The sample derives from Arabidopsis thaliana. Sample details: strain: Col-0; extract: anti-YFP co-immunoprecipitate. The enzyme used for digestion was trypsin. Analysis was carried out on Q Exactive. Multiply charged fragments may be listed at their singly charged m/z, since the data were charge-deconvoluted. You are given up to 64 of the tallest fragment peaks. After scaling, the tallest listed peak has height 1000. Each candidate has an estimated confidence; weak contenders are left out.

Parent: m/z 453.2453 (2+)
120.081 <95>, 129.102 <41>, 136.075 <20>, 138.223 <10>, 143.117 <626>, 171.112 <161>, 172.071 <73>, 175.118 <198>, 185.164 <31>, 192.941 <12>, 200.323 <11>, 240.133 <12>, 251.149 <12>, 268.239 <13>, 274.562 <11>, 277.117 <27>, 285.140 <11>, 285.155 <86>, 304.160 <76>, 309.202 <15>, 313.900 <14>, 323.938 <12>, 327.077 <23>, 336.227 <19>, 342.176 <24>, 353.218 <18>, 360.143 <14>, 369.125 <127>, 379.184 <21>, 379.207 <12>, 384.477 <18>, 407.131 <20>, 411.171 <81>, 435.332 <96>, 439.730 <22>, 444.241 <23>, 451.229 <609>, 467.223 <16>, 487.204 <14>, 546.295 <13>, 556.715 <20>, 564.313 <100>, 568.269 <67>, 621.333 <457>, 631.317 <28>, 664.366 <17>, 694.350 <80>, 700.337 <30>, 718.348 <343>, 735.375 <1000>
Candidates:
  GLNGIFER - secure, 99%
Chemical formula: C40H64N12O12; Matched intensity: 80%; Cleavages seen: 6 of 7; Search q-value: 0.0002
Peak assignments: y6 735.375; a2 143.117; y3 451.229; y5 621.333; y6-NH3 718.348; y1 175.118; b2 171.112; y4 564.313; immonium F 120.081; b3 285.155; y2 304.160; NG internal 172.071; FE internal 277.117; b4 342.176; prec-H2O²⁺ 444.241